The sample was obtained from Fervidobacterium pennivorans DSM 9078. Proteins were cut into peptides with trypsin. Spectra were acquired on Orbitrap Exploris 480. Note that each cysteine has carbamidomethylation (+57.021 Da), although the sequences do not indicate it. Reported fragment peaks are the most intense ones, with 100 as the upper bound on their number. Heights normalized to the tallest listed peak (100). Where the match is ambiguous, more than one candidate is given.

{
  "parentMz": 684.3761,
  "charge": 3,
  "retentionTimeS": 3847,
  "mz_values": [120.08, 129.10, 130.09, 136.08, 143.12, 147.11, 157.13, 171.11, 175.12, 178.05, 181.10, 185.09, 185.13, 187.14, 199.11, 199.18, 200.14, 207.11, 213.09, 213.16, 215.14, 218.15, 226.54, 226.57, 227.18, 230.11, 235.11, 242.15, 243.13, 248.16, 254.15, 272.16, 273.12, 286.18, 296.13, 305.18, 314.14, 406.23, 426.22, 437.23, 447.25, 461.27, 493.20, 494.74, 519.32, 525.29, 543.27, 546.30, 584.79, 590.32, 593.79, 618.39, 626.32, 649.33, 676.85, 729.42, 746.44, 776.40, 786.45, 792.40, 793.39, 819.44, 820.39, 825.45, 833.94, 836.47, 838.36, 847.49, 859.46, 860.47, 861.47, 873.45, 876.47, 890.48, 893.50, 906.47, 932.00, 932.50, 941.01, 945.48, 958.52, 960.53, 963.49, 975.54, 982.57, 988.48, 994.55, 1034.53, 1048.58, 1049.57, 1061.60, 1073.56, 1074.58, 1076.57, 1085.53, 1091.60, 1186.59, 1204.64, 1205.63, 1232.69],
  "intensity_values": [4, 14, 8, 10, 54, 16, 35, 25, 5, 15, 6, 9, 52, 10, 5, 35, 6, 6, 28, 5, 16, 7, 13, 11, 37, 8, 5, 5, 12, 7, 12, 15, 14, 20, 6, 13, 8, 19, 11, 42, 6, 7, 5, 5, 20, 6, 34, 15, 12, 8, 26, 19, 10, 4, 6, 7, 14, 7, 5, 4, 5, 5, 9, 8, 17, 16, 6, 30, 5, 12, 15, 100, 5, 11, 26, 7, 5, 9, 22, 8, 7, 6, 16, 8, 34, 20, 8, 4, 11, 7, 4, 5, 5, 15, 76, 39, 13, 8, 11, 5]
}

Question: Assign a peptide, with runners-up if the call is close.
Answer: GLTIYRDGSLQTQVLTSAK (99%)

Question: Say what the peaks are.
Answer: 147.11 y1, 218.15 y2, 305.18 y3, 406.23 y4, 519.32 y5, 618.39 y6, 746.44 y7, 847.49 y8, 975.54 y9, 1232.69 y12, 833.94 y15²⁺, 890.48 y16²⁺, 941.01 y17²⁺, 171.11 b2, 272.16 b3, 819.44 b7, 963.49 b9, 1076.57 b10, 1204.64 b11, 129.10 y1-H2O, 130.09 y1-NH3, 200.14 y2-H2O, 729.42 y7-NH3, 958.52 y9-NH3, 932.00 y17-H2O²⁺, 932.50 y17-NH3²⁺, 254.15 b3-H2O, 945.48 b9-H2O, 143.12 a2, 1048.58 a10, 136.08 imm. Y
Probably co-isolated: ILLEYGSANPTGPLTVGHGR (3+), giving 175.12 y1, 227.18 b2, 426.22 y4, 525.29 y5, 836.47 y8, 893.50 y9, 994.55 y10, 1091.60 y11, 1205.63 y12